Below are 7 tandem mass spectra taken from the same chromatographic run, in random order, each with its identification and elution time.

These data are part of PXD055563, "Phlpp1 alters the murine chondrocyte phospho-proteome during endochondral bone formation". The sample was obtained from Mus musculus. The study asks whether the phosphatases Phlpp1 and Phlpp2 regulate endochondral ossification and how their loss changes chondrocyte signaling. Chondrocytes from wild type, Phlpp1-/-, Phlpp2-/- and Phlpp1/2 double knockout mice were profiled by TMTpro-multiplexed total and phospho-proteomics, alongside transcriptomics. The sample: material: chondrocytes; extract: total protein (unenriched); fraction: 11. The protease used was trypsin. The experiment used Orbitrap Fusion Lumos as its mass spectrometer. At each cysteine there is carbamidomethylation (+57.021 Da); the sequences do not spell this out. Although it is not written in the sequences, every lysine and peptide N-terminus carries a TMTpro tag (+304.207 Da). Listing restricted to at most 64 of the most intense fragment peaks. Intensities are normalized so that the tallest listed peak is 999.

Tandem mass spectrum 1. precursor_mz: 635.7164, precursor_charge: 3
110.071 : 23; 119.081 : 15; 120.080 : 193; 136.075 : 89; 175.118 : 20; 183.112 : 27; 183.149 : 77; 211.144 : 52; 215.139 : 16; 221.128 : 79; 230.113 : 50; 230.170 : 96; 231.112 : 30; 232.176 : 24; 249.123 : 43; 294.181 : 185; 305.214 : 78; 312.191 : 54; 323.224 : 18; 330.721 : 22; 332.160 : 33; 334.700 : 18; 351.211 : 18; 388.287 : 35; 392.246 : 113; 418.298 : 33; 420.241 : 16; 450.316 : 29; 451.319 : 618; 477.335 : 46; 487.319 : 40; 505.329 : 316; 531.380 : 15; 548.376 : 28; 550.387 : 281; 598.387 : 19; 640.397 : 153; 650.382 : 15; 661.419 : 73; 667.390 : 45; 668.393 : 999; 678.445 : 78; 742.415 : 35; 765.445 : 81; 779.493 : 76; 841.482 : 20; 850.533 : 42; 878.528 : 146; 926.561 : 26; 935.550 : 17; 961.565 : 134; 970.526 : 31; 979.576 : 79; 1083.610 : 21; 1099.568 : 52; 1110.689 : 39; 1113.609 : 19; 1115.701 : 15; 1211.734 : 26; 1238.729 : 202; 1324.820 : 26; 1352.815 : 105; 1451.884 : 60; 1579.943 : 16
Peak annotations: y(1)+ +K at 451.319, y(2)+ +V at 550.387, y(3)+ +Q at 678.445, y(4)+ +T at 779.493, y(5)+ +F at 926.561, b(1)+ +S at 392.246, b(2)+ +L at 505.329, b(3)+ +Y at 668.393, b(4)+ +P at 765.445, b(5)+ +L at 878.528, b(6)+ +T at 979.576, y(3)-NH3+ at 661.419, b(2)-H2O+ at 487.319, b(3)-H2O+ at 650.382, b(6)-H2O+ at 961.565, a(2)+ at 477.335, a(3)+ at 640.397, a(5)+ at 850.533, internal PL-CO at 183.149, internal PL at 211.144, internal LT at 215.139, internal TF-CO at 221.128, internal TQ at 230.113, internal TF-H2O at 231.112, internal TF at 249.123, internal PLT-H2O at 294.181, internal PLT at 312.191, Imm-F at 120.080, Imm-Y at 136.075, cleaved tag at 305.214
Proposed peptide: SLYPLTFTQVK
Match confidence: confident, 99%
RT: 104.5 min

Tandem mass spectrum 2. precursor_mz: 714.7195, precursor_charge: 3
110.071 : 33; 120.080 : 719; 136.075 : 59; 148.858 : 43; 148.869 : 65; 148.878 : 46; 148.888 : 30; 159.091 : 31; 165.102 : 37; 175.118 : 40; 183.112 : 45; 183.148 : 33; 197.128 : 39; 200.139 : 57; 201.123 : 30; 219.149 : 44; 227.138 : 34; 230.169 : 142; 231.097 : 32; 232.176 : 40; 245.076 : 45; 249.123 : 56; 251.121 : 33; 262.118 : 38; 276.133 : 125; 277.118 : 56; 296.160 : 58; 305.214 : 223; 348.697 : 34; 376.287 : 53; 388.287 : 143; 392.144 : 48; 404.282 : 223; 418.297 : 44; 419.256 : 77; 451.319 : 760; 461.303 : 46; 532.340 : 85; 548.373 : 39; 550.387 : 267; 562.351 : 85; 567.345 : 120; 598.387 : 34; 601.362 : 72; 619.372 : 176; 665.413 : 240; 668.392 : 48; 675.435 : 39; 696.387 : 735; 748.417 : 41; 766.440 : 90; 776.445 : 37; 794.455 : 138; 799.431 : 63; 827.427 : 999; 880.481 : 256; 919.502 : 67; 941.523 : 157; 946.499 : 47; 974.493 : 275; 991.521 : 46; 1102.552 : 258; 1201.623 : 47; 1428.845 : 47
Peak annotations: y(1)+ +K at 451.319, y(2)+ +V at 550.387, y(3)+ +D at 665.413, y(4)+ +E at 794.455, y(5)+ +F at 941.523, b(1)+ +V at 404.282, b(2)+ +Y at 567.345, b(3)+ +E at 696.387, b(4)+ +M at 827.427, b(5)+ +F at 974.493, b(6)+ +Q at 1102.552, b(7)+ +V at 1201.623, y(4)-H2O+ at 776.445, a(1)+ at 376.287, a(3)+ at 668.392, a(4)+ at 799.431, a(5)+ at 946.499, internal ED at 245.076, internal FE-CO at 249.123, internal FQ at 276.133, internal FE at 277.118, internal FED at 392.144, Imm-F at 120.080, Imm-Y at 136.075, cleaved tag at 305.214
Proposed peptide: VYEMFQVFEDVK
Match confidence: confident, 99%
RT: 126.0 min

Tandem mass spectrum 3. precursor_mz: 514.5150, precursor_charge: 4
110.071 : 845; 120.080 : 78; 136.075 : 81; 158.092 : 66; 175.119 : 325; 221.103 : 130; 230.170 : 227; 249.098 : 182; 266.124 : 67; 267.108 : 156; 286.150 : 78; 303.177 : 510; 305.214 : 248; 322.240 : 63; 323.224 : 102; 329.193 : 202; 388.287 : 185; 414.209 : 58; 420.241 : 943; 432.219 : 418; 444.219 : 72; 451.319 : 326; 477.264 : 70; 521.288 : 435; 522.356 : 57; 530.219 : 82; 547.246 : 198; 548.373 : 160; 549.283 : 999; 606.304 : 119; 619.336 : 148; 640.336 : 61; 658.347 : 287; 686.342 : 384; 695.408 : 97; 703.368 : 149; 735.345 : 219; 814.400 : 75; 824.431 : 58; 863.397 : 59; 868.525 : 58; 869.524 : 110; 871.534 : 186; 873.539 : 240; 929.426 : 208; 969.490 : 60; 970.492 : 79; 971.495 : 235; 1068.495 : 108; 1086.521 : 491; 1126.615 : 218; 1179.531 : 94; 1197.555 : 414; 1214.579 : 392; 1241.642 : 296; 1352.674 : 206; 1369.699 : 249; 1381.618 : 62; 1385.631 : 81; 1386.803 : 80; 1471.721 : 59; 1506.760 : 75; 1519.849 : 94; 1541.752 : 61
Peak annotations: y(1)+ +R at 175.119, y(2)+ +Q at 303.177, y(3)+ +E at 432.219, y(4)+ +D at 547.246, y(6)+ +FK at 1126.615, y(7)+ +D at 1241.642, y(8)+ +Q at 1369.699, y(9)+ +H at 1506.760, b(1)+ +D at 420.241, b(2)+ +E at 549.283, b(3)+ +H at 686.342, b(4)+ +Q at 814.400, b(5)+ +D at 929.426, y(1)-NH3+ at 158.092, y(2)-NH3+ at 286.150, y(3)-H2O+ at 414.209, y(4)-NH3+ at 530.219, y(8)-NH3+ at 1352.674, a(2)+ at 521.288, a(3)+ at 658.347, internal EH-H2O at 249.098, internal HQ at 266.124, internal EH at 267.108, internal DFK at 695.408, Imm-H at 110.071, Imm-F at 120.080, cleaved tag at 305.214
Proposed peptide: DEHQDFKDEQR
Match confidence: confident, 99%
RT: 36.2 min

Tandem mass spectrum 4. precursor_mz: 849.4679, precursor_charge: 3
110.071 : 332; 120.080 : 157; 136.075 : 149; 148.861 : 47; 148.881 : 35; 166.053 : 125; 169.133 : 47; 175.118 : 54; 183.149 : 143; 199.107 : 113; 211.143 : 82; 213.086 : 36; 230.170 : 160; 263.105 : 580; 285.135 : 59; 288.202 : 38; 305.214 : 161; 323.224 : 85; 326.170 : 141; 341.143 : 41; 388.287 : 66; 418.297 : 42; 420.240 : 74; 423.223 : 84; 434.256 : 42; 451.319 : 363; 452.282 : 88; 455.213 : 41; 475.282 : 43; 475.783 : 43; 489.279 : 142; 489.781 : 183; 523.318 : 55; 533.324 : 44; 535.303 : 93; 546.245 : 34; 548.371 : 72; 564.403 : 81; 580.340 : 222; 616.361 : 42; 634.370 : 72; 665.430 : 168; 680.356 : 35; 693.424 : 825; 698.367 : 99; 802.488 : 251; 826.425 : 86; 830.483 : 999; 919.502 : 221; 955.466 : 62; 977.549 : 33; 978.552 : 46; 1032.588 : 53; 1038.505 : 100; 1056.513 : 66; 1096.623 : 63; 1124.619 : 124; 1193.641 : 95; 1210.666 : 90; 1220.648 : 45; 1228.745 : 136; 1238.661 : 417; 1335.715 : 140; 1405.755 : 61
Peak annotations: y(1)+ +K at 451.319, y(8)+ at 1228.745, b(1)+ +E at 434.256, b(2)+ +T at 535.303, b(3)+ +Y at 698.367, b(4)+ +Q at 826.425, b(5)+ +E at 955.466, b(6)+ +T at 1056.513, b(3)-H2O+ at 680.356, b(6)-H2O+ at 1038.505, Imm-Y at 136.075, cleaved tag at 305.214
Proposed peptide: ETYQETVYPPLDILEK
Match confidence: confident, 98%
RT: 111.6 min

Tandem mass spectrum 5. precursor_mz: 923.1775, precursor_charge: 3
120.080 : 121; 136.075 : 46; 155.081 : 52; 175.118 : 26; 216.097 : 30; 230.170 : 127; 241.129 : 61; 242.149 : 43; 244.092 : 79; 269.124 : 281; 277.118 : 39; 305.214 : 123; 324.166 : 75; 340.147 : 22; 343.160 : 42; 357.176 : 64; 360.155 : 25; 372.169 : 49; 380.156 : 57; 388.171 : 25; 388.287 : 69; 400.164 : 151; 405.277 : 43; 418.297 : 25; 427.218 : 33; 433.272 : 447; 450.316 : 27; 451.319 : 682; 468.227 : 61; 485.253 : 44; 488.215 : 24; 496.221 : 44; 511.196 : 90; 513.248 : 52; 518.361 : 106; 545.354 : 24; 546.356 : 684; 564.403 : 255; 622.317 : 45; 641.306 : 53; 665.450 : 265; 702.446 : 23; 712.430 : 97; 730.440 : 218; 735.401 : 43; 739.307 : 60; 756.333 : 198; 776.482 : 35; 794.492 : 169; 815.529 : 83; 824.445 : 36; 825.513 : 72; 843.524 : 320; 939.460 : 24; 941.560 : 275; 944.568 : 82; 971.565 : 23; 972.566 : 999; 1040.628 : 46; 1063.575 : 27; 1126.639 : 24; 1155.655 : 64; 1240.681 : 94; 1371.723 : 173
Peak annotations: y(1)+ +K at 451.319, y(2)+ +L at 564.403, y(3)+ +T at 665.450, y(4)+ +E at 794.492, y(5)+ +F at 941.560, y(6)+ +V at 1040.628, y(7)+ +D at 1155.655, b(1)+ +Q at 433.272, b(2)+ +L at 546.356, b(4)+ +PS at 730.440, b(5)+ +I at 843.524, b(6)+ +E at 972.566, b(8)+ +PG at 1126.639, b(9)+ +N at 1240.681, b(10)+ +M at 1371.723, y(4)-H2O+ at 776.482, b(4)-H2O+ at 712.430, b(5)-H2O+ at 825.513, a(1)+ at 405.277, a(2)+ at 518.361, a(4)+ at 702.446, a(5)+ at 815.529, a(6)+ at 944.568, internal PG at 155.081, internal QD-CO at 216.097, internal LQ at 242.149, internal QD at 244.092, internal PGN at 269.124, internal FE at 277.118, internal QDV at 343.160, internal LQD at 357.176, internal PGNM at 400.164, internal PSIE at 427.218, internal MLQD at 488.215, internal PGNML at 513.248, internal PGNMLQ at 641.306, Imm-F at 120.080, cleaved tag at 305.214
Proposed peptide: QLPSIEPGNMLQDVFETLK
Match confidence: confident, 99%
RT: 131.6 min

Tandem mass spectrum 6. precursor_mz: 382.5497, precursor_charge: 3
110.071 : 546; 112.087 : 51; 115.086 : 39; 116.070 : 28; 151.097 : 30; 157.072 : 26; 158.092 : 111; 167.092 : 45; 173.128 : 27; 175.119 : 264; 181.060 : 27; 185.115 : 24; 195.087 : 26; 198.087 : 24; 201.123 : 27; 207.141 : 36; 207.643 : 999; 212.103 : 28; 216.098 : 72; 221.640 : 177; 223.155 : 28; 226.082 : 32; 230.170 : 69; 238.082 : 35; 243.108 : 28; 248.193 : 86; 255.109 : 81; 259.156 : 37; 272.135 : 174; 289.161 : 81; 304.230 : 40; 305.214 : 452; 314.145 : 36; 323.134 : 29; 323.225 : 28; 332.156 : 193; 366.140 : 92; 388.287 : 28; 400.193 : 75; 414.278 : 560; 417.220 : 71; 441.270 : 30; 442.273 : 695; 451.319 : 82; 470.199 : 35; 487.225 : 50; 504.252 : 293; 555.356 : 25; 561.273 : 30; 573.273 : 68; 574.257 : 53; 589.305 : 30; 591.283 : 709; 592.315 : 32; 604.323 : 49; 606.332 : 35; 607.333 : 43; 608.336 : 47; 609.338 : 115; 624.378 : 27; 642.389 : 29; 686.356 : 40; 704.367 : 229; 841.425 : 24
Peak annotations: y(1)+ +R at 175.119, y(2)+ +N at 289.161, y(3)+ +Q at 417.220, y(4)+ +S at 504.252, y(5)+ +S at 591.283, y(6)+ +L at 704.367, b(1)+ +H at 442.273, b(1)++ at 221.640, b(2)+ +L at 555.356, b(3)+ +S at 642.389, y(1)-NH3+ at 158.092, y(2)-NH3+ at 272.135, y(3)-NH3+ at 400.193, y(4)-NH3+ at 487.225, y(5)-H2O+ at 573.273, y(5)-NH3+ at 574.257, y(6)-H2O+ at 686.356, b(3)-H2O+ at 624.378, a(1)+ at 414.278, internal LS-CO at 173.128, internal SQ-H2O at 198.087, internal LS at 201.123, internal SQ at 216.098, internal QN at 243.108, Imm-H at 110.071, Imm-R-NH3 at 112.087, cleaved tag at 305.214
Proposed peptide: HLSSQNR
Match confidence: confident, 99%
RT: 17.2 min

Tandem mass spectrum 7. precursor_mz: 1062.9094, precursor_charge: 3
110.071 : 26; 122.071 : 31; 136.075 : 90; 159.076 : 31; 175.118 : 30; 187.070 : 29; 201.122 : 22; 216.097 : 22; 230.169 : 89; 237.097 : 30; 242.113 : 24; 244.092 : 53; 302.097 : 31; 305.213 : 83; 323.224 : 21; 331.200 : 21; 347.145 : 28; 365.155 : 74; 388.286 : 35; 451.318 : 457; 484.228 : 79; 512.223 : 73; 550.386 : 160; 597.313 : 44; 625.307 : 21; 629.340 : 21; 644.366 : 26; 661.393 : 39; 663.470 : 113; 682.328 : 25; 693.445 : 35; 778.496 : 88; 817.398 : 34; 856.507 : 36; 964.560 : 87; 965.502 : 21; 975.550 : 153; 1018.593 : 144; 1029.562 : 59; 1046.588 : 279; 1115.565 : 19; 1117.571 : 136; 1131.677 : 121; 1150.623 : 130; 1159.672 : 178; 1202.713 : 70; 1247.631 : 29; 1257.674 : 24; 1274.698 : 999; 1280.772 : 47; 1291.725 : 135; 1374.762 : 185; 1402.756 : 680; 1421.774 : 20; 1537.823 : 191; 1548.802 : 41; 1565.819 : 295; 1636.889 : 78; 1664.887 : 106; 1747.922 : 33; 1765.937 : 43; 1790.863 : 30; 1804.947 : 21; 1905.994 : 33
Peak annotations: y(1)+ +K at 451.318, y(2)+ +V at 550.386, y(3)+ +L at 663.470, y(4)+ +D at 778.496, y(6)+ +GE at 964.560, y(8)+ +GE at 1150.623, y(11)+ +GTI at 1421.774, b(3)+ +RAE at 661.393, b(3)++ at 331.200, b(6)+ +ISN at 975.550, b(7)+ +A at 1046.588, b(8)+ +I at 1159.672, b(9)+ +D at 1274.698, b(10)+ +Q at 1402.756, b(11)+ +Y at 1565.819, b(12)+ +V at 1664.887, b(13)+ +T at 1765.937, b(3)-NH3+ at 644.366, b(7)-NH3+ at 1029.562, b(9)-NH3+ at 1257.674, b(9)-NH3++ at 629.340, b(11)-NH3+ at 1548.802, b(13)-H2O+ at 1747.922, b(14)-H2O+ at 1804.947, b(15)-H2O+ at 1905.994, a(7)+ at 1018.593, a(8)+ at 1131.677, a(10)+ at 1374.762, a(11)+ at 1537.823, a(12)+ at 1636.889, internal TG at 159.076, internal GE at 187.070, internal IS at 201.122, internal DQ-CO at 216.097, internal DQ at 244.092, internal GED at 302.097, Imm-Y at 136.075, cleaved tag at 305.213
Proposed peptide: RAEISNAIDQYVTGTIGEGEDLVK
Match confidence: confident, 99%
RT: 111.2 min